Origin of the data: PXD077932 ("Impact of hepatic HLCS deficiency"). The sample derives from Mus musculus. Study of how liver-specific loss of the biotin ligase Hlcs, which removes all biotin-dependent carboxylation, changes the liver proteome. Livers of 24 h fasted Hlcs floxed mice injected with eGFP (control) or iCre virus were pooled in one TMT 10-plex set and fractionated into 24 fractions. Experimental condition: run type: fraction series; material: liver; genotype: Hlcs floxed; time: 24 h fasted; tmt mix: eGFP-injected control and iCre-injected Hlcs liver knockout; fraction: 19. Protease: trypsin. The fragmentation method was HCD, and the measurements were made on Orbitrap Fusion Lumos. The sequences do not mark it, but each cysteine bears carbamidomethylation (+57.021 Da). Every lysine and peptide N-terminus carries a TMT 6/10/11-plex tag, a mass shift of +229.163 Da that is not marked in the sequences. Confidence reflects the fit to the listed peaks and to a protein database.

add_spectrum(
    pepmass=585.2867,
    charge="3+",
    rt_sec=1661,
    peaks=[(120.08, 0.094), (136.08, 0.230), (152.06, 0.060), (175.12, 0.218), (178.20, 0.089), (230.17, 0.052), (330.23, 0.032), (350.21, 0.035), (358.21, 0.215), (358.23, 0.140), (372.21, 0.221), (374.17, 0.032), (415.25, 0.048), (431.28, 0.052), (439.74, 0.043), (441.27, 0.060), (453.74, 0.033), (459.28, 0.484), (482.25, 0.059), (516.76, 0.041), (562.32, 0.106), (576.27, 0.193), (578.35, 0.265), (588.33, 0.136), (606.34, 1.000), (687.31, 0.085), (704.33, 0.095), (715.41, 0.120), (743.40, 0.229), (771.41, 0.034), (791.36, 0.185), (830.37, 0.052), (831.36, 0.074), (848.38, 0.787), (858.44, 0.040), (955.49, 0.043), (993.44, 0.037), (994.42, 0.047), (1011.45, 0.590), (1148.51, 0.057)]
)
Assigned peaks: 175.12 y1 +R, 576.27 y5, 704.33 y6 +Q, 791.36 y7 +S, 848.38 y8 +G, 1011.45 y9 +Y, 1148.51 y10 +H, 358.23 b1 +Q, 459.28 b2 +T, 606.34 b3 +F, 743.40 b4 +H, 372.21 b4^2, 453.74 b5^2 +Y, 482.25 b6^2 +G, 374.17 y3-NH3, 687.31 y6-NH3, 830.37 y8-H2O, 831.36 y8-NH3, 993.44 y9-H2O, 994.42 y9-NH3, 441.27 b2-H2O, 588.33 b3-H2O, 516.76 b7-H2O^2, 330.23 a1, 431.28 a2, 578.35 a3, 715.41 a4, 120.08 Imm-F, 136.08 Imm-Y, 230.17 tag ion
Proposed peptide: QTFHYGSQGQTDR
Certainty: 0.99
Lower-ranked matches: none
Theoretical neutral mass: 1752.8383 Da; Mass error: +0.0 ppm; Matched intensity: 89%; Cleavages seen: 9 of 12; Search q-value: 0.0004; From protein: Sialate O-acetylesterase (Siae, P70665); Position in protein: 328-340; Protein's organism: Mus musculus; Measured neutral mass: 1752.838 Da